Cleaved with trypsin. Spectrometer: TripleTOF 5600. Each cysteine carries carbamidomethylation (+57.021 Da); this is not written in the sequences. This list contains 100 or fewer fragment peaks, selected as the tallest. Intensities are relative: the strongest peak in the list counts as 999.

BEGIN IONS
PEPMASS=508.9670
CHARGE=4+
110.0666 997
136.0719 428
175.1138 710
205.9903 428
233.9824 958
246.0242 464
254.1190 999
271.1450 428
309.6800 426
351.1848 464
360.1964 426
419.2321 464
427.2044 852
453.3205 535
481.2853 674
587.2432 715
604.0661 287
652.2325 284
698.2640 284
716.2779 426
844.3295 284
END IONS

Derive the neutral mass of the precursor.
2031.839 Da, from (m/z − 1.00728) × 4.

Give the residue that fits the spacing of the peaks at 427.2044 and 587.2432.
The match is cysteine (C) with carbamidomethylation: gap 160.0388, residue mass 160.0306.

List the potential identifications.
#1 NRPIHTYM(+15.99)CQECHDR (0.99)

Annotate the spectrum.
y3+ at 427.2044; y4+ at 587.2432; b4+ at 481.2853; b5++ at 309.6800; b6++ at 360.1964; y5+ at 716.2779; y5-H2O+ at 698.2640; y6+ at 844.3295

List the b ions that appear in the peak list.
b4, b5 and b6.

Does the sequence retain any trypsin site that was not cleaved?
Missed sites: 0.

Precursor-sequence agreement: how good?
The calculated m/z equals 508.9688; accordingly, the error equals -3.6 ppm.

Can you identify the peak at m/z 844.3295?
At m/z 844.3295: y6+, corresponding to the last 6 residues (QECHDR), charge 1+.